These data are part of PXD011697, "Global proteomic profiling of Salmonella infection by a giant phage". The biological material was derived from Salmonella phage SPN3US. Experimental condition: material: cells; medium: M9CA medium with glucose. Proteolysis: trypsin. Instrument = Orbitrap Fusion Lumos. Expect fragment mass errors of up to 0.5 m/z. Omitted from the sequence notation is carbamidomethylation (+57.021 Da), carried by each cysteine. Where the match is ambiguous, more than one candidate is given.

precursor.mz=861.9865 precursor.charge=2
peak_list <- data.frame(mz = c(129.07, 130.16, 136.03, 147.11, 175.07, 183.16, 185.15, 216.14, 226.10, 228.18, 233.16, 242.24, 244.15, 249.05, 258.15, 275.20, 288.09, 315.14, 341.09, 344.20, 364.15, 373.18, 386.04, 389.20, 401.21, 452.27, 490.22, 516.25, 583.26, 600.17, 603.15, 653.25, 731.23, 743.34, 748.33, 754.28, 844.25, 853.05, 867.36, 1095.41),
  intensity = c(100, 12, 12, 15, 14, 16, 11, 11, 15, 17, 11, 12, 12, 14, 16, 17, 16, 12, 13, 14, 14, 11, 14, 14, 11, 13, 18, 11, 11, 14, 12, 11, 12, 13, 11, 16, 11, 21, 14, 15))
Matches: {"KVSQ[Deamidated]ALDILTYTNKK": "95%"}
Modifications: deamidation on Q4
Calculated mass: 1721.9564 Da
Mass error: +1.2 ppm
Residues whose order the peaks leave open: K1-V2, Q4-L6
Fragment ions: 129.07 (y1-H2O); 136.03 (imm. Y); 147.11 (y1); 228.18 (b2); 258.15 (y2-NH3); 275.20 (y2); 315.14 (b3); 389.20 (y3); 490.22 (y4); 653.25 (y5); 743.34 (b7); 748.33 (y13^2); 754.28 (y6); 853.05 (parent-H2O^2); 867.36 (y7); 1095.41 (y9)